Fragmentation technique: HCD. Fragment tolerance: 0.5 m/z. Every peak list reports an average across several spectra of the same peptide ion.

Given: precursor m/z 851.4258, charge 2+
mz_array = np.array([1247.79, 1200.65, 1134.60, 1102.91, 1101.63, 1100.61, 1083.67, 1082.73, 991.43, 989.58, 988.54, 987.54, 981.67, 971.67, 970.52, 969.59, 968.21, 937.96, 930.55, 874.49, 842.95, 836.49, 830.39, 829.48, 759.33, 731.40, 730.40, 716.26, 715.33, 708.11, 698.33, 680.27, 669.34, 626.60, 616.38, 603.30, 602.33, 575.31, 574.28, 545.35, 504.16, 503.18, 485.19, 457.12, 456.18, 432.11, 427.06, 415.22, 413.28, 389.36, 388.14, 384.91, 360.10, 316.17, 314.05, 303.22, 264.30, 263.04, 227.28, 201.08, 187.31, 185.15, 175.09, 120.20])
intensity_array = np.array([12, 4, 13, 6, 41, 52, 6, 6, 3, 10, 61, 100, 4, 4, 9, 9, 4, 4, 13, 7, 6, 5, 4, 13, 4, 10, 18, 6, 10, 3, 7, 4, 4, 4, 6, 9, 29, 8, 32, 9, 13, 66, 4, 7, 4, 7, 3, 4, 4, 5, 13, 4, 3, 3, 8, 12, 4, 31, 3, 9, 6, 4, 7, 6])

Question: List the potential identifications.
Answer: Q[Gln->pyro-Glu]EFDVIGTVNALEQR
Confidence: 99%

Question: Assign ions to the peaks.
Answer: y9 987.54 | b4 503.18 | y9+i 988.54 | y10 1100.61 | y10+i 1101.63 | a5 574.28 | b5 602.33 | y6 730.40 | y8 930.55 | b4+i 504.16 | y7 829.48 | b3 388.14 | y2 303.22 | b6 715.33 | y6+i 731.40 | y4 545.35 | y9-NH3 970.52 | y9-H2O 969.59 | b5+i 603.30 | b6-NH3 698.33 | y1 175.09 | y3 432.11 | y5 616.38 | b6+i 716.26 | Imm-F 120.20 | y10-NH3 1083.67 | y10-H2O 1082.73 | y7+i 830.39 | b4-H2O 485.19 | y9-NH3+i 971.67 | a3 360.10

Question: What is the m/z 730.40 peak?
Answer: The peak at m/z 730.40 is assigned to y6, which represents the last 6 residues (NALEQR), charge 1+.

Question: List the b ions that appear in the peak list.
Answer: b3, b4, b5 and b6.

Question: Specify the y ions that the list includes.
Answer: y1, y2, y3, y4, y5, y6, y7, y8, y9 and y10.

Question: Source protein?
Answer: 4-hydroxy-3-methylbut-2-en-1-yl diphosphate synthase (flavodoxin) (ispG, P62620), residues 276 to 290.